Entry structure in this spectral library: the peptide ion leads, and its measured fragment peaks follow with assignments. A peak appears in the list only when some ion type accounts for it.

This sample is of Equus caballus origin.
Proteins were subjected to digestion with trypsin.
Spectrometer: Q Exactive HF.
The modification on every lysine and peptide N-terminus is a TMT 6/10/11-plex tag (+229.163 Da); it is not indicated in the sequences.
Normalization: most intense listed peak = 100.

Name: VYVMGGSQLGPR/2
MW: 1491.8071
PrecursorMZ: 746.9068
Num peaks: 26
112.087 5 imm(R-NH3)
136.076 10 imm(Y)
158.092 4 y1-NH3
175.119 12 y1
230.170 100 intact tag
255.145 15 y2-NH3
272.172 5 y2
301.244 31 a1
312.167 18 y3-NH3
329.193 5 y3
329.239 34 b1
425.251 4 y4-NH3
442.277 4 y4
464.307 4 a2
492.302 24 b2
563.376 5 a3
591.370 17 b3
714.390 5 y7
722.411 8 b4
771.411 14 y8
836.454 6 b6
902.452 20 y9
923.485 8 b7
1001.520 16 y10
1051.545 9 b8
1164.581 41 y11
Conf.: secure

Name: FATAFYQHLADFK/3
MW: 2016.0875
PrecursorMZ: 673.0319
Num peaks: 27
110.072 100 imm(H)
120.081 26 imm(F)
136.076 50 imm(Y)
223.155 9 int HL-CO
230.170 37 intact tag
251.150 7 int HL
292.129 5 int YQ
349.243 3 a1
376.275 25 y1
377.238 9 b1
448.275 8 b2
523.344 41 y2
549.323 15 b3
592.366 4 a4
598.309 4 b8^2+
602.349 4 b4-H2O
620.360 43 b4
638.370 18 y3
709.408 40 y4
739.433 8 a5
767.429 53 b5
822.492 23 y5
902.497 5 a6
930.492 24 b6
959.550 7 y6
1030.556 6 a7
1058.551 27 b7
Conf.: secure